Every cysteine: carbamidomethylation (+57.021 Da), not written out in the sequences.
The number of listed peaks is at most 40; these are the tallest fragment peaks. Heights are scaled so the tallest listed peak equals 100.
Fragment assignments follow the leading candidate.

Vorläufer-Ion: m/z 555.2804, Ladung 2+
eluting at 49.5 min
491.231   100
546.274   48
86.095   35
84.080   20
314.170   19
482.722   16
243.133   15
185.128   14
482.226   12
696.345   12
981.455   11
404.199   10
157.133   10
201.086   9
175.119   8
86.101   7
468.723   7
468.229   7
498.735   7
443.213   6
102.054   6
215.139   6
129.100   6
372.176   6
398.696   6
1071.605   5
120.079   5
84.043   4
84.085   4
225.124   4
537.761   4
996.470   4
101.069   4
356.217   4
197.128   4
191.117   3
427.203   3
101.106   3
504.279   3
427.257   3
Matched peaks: -
Candidate peptides: unknown
Neutral mass: 1108.546 Da

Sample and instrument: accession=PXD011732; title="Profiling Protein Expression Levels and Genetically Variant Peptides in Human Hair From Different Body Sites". organism=Homo sapiens. The protein sample was treated with trypsin for digestion. Fragment spectra were generated by HCD and measured on Q Exactive.